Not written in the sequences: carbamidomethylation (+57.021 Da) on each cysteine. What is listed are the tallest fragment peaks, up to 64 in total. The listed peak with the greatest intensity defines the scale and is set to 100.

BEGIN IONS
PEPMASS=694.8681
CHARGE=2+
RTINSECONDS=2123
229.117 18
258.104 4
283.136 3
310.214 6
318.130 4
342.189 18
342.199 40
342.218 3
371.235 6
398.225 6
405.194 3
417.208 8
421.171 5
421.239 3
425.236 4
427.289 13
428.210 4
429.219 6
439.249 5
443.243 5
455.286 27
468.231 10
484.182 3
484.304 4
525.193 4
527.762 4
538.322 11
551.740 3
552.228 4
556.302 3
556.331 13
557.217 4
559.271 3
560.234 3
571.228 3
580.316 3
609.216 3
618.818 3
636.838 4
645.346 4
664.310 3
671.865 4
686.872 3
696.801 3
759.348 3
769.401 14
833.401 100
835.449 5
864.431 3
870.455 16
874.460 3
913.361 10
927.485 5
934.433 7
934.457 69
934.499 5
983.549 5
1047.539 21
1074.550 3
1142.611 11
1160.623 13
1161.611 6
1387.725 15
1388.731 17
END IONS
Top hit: VELITPIAM[Oxidation]EEK
Est. probability: 0.99
Monoisotopic mass: 1387.7269 Da
Precursor error: -3.8 ppm
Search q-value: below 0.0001
Protein: Elongation factor Tu (tufA, Q99QM0)
Location: 363-374
Protein's organism: Caulobacter vibrioides
Termini: one end was not made by the enzyme
Order not fixed by the main ion series: P6-A8, E10-K12
Fragment matches:
ion	m/z
y3	405.194
y4	552.228
y7	833.401
y7²⁺	417.208
y8	934.457
y9	1047.539
y10	1160.623
y11²⁺	645.346
b2	229.117
b3	342.199
b4	455.286
b5	556.331
y5-CH4SO	559.271
y8-CH4SO	870.455
y10-H2O	1142.611
b5-H2O	538.322
a4	427.289
precursor	1388.731
internal PIAM[Oxidation]	429.219

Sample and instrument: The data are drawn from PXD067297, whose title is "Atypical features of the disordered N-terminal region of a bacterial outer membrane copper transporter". Material from Caulobacter vibrioides NA1000 was analysed. Conditions of this sample: strain: NA1000; medium: PYE. Digest: trypsin. Measured on timsTOF Pro.